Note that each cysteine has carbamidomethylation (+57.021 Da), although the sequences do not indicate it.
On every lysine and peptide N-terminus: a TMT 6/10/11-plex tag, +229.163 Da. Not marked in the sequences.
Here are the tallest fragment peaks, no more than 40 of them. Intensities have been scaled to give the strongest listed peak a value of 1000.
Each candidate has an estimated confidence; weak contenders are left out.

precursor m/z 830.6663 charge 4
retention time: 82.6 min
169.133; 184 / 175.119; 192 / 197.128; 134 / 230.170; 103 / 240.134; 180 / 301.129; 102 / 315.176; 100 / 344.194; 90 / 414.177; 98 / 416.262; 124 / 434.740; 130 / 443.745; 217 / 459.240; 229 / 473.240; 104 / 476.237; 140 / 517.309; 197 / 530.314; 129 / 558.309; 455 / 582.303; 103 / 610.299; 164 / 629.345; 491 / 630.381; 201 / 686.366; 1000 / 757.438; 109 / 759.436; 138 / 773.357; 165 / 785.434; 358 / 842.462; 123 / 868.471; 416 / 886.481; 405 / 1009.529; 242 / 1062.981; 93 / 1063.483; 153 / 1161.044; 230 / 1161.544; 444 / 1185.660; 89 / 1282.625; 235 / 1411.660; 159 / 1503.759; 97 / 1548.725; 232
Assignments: 169.13 = PV-CO internal | 175.12 = y1+ | 197.13 = PV internal | 230.17 = cleaved tag | 301.13 = HY internal | 344.19 = PVF internal | 414.18 = FEH internal | 416.26 = y4+ | 459.24 = b2+ | 473.24 = PVFE internal | 517.31 = y5+ | 530.31 = a3+ | 558.31 = b3+ | 610.30 = PVFEH internal | 629.35 = b4+ | 686.37 = b5+ | 757.44 = a6+ | 759.44 = y7+ | 773.36 = PVFEHY internal | 785.43 = b6+ | 868.47 = b7-H2O+ | 886.48 = b7+ | 1009.53 = y9+ | 1062.98 = y18++ | 1063.48 = y18++ isotope | 1161.04 = y20++ | 1161.54 = y20++ isotope | 1282.63 = y12+ | 1411.66 = y13+ | 1548.73 = y14+
Putative IDs:
  DNVAGVTLPVFEHYHEGTDSYELTGLAR (0.99)
Error: +0.0 ppm
Intensity explained: 84%
Bond coverage: 16 of 27
Stretches of unproven order: D1-N2, P9-V10, F11-Y14, G17-D19, S20-Y21, E22-L23, G25-A27

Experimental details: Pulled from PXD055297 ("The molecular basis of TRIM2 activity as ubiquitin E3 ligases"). Species listed for the study: Homo sapiens and Mus musculus. Proteins were subjected to digestion with trypsin. These are HCD spectra.